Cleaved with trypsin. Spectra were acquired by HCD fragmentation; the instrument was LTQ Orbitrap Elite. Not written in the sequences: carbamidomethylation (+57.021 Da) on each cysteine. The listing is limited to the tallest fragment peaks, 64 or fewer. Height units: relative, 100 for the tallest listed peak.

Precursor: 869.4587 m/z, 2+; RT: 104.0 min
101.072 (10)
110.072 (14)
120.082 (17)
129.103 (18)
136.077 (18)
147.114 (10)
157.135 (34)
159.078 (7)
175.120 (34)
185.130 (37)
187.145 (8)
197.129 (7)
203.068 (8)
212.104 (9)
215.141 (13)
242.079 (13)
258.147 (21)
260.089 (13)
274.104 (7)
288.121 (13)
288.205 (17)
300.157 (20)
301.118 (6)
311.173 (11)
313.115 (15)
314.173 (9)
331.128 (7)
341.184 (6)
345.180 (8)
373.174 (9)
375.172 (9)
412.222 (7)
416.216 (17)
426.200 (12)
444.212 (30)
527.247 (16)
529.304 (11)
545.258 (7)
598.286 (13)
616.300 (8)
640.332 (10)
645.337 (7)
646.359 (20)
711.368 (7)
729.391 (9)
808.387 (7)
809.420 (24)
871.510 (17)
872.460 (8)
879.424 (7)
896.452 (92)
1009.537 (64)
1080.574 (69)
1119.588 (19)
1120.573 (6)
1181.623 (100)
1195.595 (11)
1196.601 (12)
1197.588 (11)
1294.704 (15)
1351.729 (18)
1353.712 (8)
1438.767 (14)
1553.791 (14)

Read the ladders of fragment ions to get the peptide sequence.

Precursor record: m/z 869.4587 | charge 2+ | neutral mass 1736.903 Da.

y ladder, starting at 19.018 for water plus a proton, read from the C-terminus:
y1 175.120: +156.102 = R
y2 288.205: +113.085 = L/I
y 646.359: +358.154 = a gap of unknown composition
y 809.420: +163.061 = Y
y 896.452: +87.032 = S
y 1009.537: +113.085 = L/I
y 1080.574: +71.037 = A
y 1181.623: +101.049 = T
y 1294.704: +113.081 = L/I
y 1351.729: +57.025 = G
y 1438.767: +87.038 = S
y 1553.791: +115.024 = D
What remains between the final y ion and the whole peptide (MH+)? 184.12 = a gap that may be A + L/I (this step gives no order)

b series (read from the N-terminus; start 1.007, a proton):
b2 185.130: +184.123 = a gap that may be A + L/I (this step gives no order)
b3 300.157: +115.027 = D
b5 444.212: +144.055 = a gap that may be G + S (this step gives no order)

Reading, N- to C-terminus: (184.123 Da)DSGLTALSY(358.154 Da)LR (unresolved stretches are given as masses). Leu and Ile weigh the same, so both are written L.

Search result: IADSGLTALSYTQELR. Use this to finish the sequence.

184.123 = IA (calculated 184.121)
358.154 = TQE (calculated 358.149)
Peptide mass: 1736.894 Da (calculated).

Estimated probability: 99%
Annotation: 101.07 [imm Q] | 136.08 [imm Y] | 157.14 [a2] | 175.12 [y1] | 185.13 [b2] | 187.15 [internal LT-CO] | 197.13 [internal LT-H2O] | 203.07 [internal DS] | 215.14 [internal LT] | 242.08 [internal DSG-H2O] | 258.15 [internal SGL] | 260.09 [internal DSG] | 274.10 [internal ADS] | 288.21 [y2] | 300.16 [b3] | 331.13 [internal ADSG] | 373.17 [internal DSGL] | 416.22 [a5] | 426.20 [b5-H2O] | 444.21 [b5] | 640.33 [b7-H2O] | 646.36 [y5] | 711.37 [b8-H2O] | 809.42 [y6] | 879.42 [y7-NH3] | 896.45 [y7] | 1009.54 [y8] | 1080.57 [y9] | 1181.62 [y10] | 1294.70 [y11] | 1351.73 [y12] | 1438.77 [y13] | 1553.79 [y14]